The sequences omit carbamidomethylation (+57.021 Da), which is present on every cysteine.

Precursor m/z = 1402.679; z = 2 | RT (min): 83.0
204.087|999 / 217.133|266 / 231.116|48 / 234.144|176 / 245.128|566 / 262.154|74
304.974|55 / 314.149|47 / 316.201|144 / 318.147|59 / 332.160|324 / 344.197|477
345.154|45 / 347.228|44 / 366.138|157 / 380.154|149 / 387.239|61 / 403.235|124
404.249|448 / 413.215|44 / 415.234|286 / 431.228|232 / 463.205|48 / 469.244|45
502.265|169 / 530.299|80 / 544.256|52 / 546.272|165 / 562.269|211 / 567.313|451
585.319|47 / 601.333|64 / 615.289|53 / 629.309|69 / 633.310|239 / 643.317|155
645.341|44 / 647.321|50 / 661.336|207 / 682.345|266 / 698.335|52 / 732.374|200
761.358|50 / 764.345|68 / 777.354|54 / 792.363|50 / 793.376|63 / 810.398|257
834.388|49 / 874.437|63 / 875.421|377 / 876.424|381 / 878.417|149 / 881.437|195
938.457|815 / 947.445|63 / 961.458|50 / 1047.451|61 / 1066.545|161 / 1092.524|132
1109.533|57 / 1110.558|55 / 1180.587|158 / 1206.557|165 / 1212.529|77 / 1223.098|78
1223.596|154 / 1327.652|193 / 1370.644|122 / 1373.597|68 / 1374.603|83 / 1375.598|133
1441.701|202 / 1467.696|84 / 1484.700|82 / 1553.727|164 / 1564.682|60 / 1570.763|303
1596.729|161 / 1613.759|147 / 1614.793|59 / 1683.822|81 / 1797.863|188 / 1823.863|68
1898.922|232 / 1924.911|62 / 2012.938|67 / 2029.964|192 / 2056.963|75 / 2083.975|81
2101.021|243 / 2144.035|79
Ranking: no peptide assigned
Observed mass: 2803.343 Da

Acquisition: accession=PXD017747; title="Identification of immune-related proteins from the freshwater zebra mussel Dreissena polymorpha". The sample is from Dreissena polymorpha. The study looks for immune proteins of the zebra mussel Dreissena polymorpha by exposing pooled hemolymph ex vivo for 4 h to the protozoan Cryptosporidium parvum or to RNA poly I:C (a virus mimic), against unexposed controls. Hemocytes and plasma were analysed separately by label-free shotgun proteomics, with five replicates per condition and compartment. Proteins were proteolysed with trypsin. What were the spectra measured on? Q Exactive HF.